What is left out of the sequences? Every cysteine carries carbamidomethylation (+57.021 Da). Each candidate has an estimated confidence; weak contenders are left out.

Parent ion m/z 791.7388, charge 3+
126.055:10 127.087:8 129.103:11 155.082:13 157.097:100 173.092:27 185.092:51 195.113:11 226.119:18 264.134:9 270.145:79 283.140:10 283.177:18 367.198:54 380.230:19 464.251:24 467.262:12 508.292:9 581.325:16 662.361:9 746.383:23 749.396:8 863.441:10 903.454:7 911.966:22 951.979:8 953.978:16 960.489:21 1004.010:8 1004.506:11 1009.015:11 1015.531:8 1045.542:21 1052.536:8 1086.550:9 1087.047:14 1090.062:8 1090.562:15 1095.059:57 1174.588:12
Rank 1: SPPGKPQGPPQQEGNKPQGPPPPG
Assignment confidence: high
Chemical formula: C104H161N31O33 | Precursor error: +3.1 ppm | Explained intensity: 81% | Backbone bonds with an ion: 10 of 23 | Neutral mass: 2372.195 Da | Residues whose order the peaks leave open: S1-P2, P3-K5, P6-G8, P9-Q12, G14-K16, P17-G19, P23-G24
Labelled peaks: 173.092 y2, 270.145 y3, 367.198 y4, 464.251 y5, 746.383 y8, 1045.542 y11, 1174.588 y12, 953.978 y19++, 1095.059 y22++, 185.092 b2, 467.262 b5, 749.396 b8, 1004.010 b20++, 1052.536 b21++, 155.082 y2-H2O, 1009.015 y20-H2O++, 1086.550 y22-NH3++, 264.134 b3-H2O, 157.097 a2, 195.113 PP internal, 226.119 PQ internal, 283.140 PQG internal, 283.177 PGK internal, 380.230 PPGK internal, 508.292 PGKPQ internal, 1004.506 b20++ isotope, 1087.047 y22-NH3++ isotope

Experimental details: In terms of species, the sample is from Homo sapiens. Conditions of this sample: material: stimulated saliva; extract: LysC and trypsin digest; method: nano-LC C18 reversed phase, Q Exactive HF, top12 DDA HCD. Fragmentation = HCD.